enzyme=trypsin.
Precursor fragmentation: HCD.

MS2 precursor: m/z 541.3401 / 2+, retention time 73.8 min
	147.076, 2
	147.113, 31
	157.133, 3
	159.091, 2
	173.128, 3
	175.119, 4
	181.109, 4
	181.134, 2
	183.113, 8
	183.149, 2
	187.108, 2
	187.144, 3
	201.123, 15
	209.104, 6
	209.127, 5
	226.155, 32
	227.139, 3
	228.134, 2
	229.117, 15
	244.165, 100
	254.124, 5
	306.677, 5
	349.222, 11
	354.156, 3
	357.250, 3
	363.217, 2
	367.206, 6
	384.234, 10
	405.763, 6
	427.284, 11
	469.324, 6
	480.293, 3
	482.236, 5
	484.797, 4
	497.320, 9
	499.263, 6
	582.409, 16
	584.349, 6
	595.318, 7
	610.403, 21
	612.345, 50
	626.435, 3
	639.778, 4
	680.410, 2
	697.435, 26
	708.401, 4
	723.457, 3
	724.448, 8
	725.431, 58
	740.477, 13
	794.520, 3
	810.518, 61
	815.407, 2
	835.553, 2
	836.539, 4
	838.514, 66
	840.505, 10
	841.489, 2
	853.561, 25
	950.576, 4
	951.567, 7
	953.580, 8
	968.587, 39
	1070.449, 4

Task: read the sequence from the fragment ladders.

With m/z 541.3401 and charge 2+, the precursor has a neutral mass of 1080.666 Da.

y ions, from the C-terminus, starting at water plus a proton (19.018):
y1 147.113: +128.095 = K
y2 244.165: +97.052 = P
y3 357.250: +113.085 = L/I
y5 626.435: +269.185 = a gap (could be L/I + R, in either order)
y6 740.477: +114.042 = N
y7 853.561: +113.084 = L/I
y8 968.587: +115.026 = D
Remaining mass between the last y ion and MH+: 113.09 = L/I

b series, N-terminal residue first, counted from a proton (1.007):
b2 229.117: +228.110 = a gap (could be D + L/I, or E + V, or M + P, in either order)
b? 612.345: +383.228 = a gap (residues unknown)
b? 725.431: +113.086 = L/I
b? 838.514: +113.083 = L/I
Step from the last b ion to MH+ less water: 225.15 = a gap (could be K + P, in either order)

The complement of y 626.435 lies 156.10 from b 612.345: R

This spectrum was matched to IDLNRLLPK, which has a computed mass of 1080.666 Da. The mass differences alone cannot distinguish L from I.

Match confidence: almost certain
Matched peaks: [(244.165, "y2"), (838.514, "b7"), (810.518, "a7"), (725.431, "b6"), (612.345, "b5"), (968.587, "y8"), (226.155, "y2-H2O"), (147.113, "y1"), (697.435, "a6"), (853.561, "y7"), (201.123, "a2"), (229.117, "b2"), (740.477, "y6"), (427.284, "y7(2+)"), (384.234, "LNR internal"), (497.320, "LNRL internal"), (595.318, "b5-NH3"), (951.567, "y8-NH3"), (499.263, "DLNR internal"), (584.349, "a5"), (306.677, "b5(2+)"), (950.576, "y8-H2O"), (836.539, "y7-NH3"), (708.401, "b6-NH3"), (484.797, "y8(2+)"), (357.250, "y3"), (227.139, "y2-NH3"), (723.457, "y6-NH3"), (626.435, "y5"), (228.134, "LN internal"), (363.217, "b6(2+)")]